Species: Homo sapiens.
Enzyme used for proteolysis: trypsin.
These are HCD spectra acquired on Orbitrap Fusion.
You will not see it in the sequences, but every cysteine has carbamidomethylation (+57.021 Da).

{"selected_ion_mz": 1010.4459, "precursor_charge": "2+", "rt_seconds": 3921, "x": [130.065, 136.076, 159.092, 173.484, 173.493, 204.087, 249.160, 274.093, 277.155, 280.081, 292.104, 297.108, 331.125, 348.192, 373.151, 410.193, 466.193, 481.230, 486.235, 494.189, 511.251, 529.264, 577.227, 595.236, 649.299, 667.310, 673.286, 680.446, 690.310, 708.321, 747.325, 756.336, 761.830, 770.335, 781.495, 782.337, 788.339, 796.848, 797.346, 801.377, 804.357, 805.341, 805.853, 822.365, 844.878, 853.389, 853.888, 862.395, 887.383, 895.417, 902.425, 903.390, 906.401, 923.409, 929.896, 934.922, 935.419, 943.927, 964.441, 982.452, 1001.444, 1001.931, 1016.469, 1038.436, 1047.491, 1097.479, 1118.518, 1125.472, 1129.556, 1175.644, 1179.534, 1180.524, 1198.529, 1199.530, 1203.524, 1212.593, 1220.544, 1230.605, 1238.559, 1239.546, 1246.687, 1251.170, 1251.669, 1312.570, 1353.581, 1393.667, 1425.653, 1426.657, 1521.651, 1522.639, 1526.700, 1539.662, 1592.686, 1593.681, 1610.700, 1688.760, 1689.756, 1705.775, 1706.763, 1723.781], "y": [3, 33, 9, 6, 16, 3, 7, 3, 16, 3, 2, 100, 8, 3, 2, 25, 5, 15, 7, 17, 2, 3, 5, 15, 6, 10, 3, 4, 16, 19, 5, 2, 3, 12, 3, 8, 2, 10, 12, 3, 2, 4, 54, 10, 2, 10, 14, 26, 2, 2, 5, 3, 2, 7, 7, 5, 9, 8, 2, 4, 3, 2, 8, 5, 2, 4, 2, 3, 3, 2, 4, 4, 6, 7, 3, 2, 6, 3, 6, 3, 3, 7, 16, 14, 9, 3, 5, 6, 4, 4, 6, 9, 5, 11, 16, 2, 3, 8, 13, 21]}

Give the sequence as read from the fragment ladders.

The precursor m/z of 1010.4459 at charge 2+ translates to a neutral mass of 2018.877 Da.

y series | from C-terminus | start H2O + H+ (19.018):
y2 297.108: +278.090 = possibly D + Y, or F + M, or M + M(+15.99) (order not shown)
y3 410.193: +113.085 = L/I
y4 481.230: +71.037 = A
y5 667.310: +186.080 = W
y6 782.337: +115.027 = D
y7 895.417: +113.080 = L/I
y8 982.452: +87.035 = S
y9 1097.479: +115.027 = D
y10 1198.529: +101.050 = T
y11 1312.570: +114.041 = N
y12 1425.653: +113.083 = L/I
y13 1526.700: +101.047 = T
y14 1689.756: +163.056 = Y
From the last y ion to the whole peptide (MH+): 330.13 = unidentified residues

b ladder, read from the N-terminal end, beginning with a proton (1.007):
b? 331.125: +330.118 = unidentified residues
b? 494.189: +163.064 = Y
b? 595.236: +101.047 = T
b? 708.321: +113.085 = L/I
b? 822.365: +114.044 = N
b? 923.409: +101.044 = T
b? 1038.436: +115.027 = D
b? 1125.472: +87.036 = S
b? 1238.559: +113.087 = L/I
b? 1353.581: +115.022 = D
b? 1539.662: +186.081 = W
b? 1610.700: +71.038 = A
b? 1723.781: +113.081 = L/I
The whole peptide (MH+ - H2O) lies 278.09 above the last b ion, matching possibly D + Y, or F + M, or M + M(+15.99) (order not shown)

What the steps support is [gap 330.118]YTLNTDSLDWAL[gap 278.090]; they leave the rest open. L stands for leucine or isoleucine, which have the same mass.

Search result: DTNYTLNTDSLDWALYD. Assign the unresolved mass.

330.118: DTN, 330.118 by calculation
278.090: YD, 278.090 by calculation
Whole peptide: calculated 2018.875 Da, measured 2018.877.

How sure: almost certain
Fragment ions: 297.108 (y2) | 410.193 (y3) | 481.230 (y4) | 667.310 (y5) | 782.337 (y6) | 895.417 (y7) | 982.452 (y8) | 1097.479 (y9) | 1198.529 (y10) | 1312.570 (y11) | 1425.653 (y12) | 1526.700 (y13) | 1689.756 (y14) | 331.125 (b3) | 494.189 (b4) | 595.236 (b5) | 708.321 (b6) | 822.365 (b7) | 923.409 (b8) | 1038.436 (b9) | 1125.472 (b10) | 1238.559 (b11) | 1353.581 (b12) | 1539.662 (b13) | 1610.700 (b14) | 1723.781 (b15) | 649.299 (y5-H2O) | 964.441 (y8-H2O) | 1180.524 (y10-H2O) | 577.227 (b5-H2O) | 690.310 (b6-H2O) | 804.357 (b7-H2O) | 805.341 (b7-NH3) | 1220.544 (b11-H2O) | 1521.651 (b13-H2O) | 1522.639 (b13-NH3) | 1592.686 (b14-H2O) | 1593.681 (b14-NH3) | 1705.775 (b15-H2O) | 1706.763 (b15-NH3) | 466.193 (a4) | 1001.444 (precursor-H2O 2+) | 1001.931 (precursor-NH3 2+) | 249.160 (int(LY-CO)) | 277.155 (int(LY)) | 348.192 (int(ALY)) | 373.151 (int(DWA)) | 486.235 (int(LDWA)) | 136.076 (imm. Y) | 159.092 (imm. W) | 1199.530 (y10 M+1) | 1426.657 (y12 M+1)